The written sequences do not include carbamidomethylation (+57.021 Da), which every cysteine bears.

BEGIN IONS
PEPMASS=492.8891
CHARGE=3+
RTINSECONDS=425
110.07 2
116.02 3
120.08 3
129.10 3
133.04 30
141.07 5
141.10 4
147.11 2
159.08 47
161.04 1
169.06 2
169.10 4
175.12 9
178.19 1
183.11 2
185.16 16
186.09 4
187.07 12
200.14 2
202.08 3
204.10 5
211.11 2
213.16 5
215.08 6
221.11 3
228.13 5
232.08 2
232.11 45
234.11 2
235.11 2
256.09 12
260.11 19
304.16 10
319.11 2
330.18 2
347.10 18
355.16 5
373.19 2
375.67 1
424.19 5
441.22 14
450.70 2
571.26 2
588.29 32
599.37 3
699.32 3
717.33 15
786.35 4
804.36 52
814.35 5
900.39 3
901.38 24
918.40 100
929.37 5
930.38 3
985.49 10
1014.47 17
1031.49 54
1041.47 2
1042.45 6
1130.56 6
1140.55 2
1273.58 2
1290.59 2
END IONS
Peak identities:
175.12: y1
304.16: y2
441.22: y3
221.11: y3++
588.29: y4
717.33: y5
804.36: y6
918.40: y7
1031.49: y8
1130.56: y9
1290.59: y10
187.07: b2
347.10: b3
424.19: y3-NH3
571.26: y4-NH3
699.32: y5-H2O
786.35: y6-H2O
900.39: y7-H2O
901.38: y7-NH3
450.70: y7-H2O++
1014.47: y8-NH3
169.06: b2-H2O
159.08: a2
319.11: a3
185.16: internal VI-CO
200.14: internal IN-CO
202.08: internal NS
213.16: internal VI
228.13: internal IN
232.08: internal AC
232.11: internal CV-CO
260.11: internal CV
373.19: internal CVI
110.07: immonium H
120.08: immonium F
133.04: immonium C(cam)
Ranked matches:
* DACVINSEFHER: 0.99
Mods: only the fixed ones
Molecular formula: C61H93N19O22S
Calculated mass: 1475.6463 Da
Observed mass: 1475.645 Da
Stretches of unproven order: D1-A2

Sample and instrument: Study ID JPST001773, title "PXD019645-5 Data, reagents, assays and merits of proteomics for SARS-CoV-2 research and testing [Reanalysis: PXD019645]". The proteins had been digested by trypsin. The instrument was Orbitrap Fusion Lumos.